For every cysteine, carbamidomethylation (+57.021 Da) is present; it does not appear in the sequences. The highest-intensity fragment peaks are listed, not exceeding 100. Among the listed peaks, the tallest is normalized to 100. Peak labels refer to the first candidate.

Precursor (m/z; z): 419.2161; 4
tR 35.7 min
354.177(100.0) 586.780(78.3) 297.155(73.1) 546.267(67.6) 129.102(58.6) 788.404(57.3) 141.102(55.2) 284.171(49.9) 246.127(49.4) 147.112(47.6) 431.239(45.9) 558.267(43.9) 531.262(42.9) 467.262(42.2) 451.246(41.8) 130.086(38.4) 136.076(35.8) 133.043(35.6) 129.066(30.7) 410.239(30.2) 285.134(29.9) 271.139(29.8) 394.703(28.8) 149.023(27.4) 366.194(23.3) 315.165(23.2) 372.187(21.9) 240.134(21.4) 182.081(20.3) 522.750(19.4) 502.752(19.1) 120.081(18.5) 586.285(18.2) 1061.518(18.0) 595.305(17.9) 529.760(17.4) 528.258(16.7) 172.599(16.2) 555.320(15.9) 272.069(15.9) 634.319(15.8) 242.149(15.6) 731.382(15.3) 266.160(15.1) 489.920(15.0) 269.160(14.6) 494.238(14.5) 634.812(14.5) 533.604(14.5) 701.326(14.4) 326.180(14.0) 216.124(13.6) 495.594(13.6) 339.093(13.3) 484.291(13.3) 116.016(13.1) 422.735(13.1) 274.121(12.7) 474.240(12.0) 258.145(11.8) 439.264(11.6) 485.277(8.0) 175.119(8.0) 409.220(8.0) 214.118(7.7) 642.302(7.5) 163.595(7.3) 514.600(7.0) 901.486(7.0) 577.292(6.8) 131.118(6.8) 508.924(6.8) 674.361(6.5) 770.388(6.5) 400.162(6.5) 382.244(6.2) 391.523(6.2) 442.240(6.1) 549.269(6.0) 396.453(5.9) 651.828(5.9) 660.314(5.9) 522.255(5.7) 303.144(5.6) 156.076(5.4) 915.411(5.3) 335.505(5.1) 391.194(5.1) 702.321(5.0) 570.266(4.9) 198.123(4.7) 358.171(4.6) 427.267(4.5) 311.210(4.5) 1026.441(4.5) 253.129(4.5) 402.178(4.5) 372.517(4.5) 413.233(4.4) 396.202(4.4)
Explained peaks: {"120.081": "imm F", "129.102": "y1-H2O", "130.086": "y1-NH3", "133.043": "imm C(cam)", "147.112": "y1", "216.124": "y3++", "242.149": "int. LQ", "246.127": "int. CL-CO", "266.160": "y2-H2O", "274.121": "int. CL", "284.171": "y2", "285.134": "int. FH", "354.177": "b2-H2O", "358.171": "int. K[+114.0429]D", "372.187": "b2", "394.703": "y5++", "400.162": "int. DFH", "402.178": "int. LQC", "431.239": "y3", "442.240": "y6-H2O++", "451.246": "y6++", "467.262": "b3-H2O", "522.255": "y7-H2O++", "522.750": "y7-NH3++", "528.258": "y4-H2O", "531.262": "y7++", "546.267": "y4", "586.285": "y8-H2O++", "586.780": "y8-NH3++", "642.302": "int. K[+114.0429]DFH", "651.828": "y9++", "770.388": "y5-H2O", "788.404": "y5", "901.486": "y6", "1061.518": "y7"}
Peptide: EK[+114.0429]LQCLK[+114.0429]DFHK
How sure: 0.90
Formula: C72H116N22O22S; Precursor error: -0.1 ppm; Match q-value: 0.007; From protein: Sodium- and chloride-dependent taurine transporter (Slc6a6, O35316); Measured neutral mass: 1672.835 Da; Residues whose order the peaks leave open: E1-K2, L3-Q4

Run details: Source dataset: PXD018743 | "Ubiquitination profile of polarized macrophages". Taxon: Mus musculus. enzyme=trypsin. Spectra were recorded on Q Exactive using HCD fragmentation.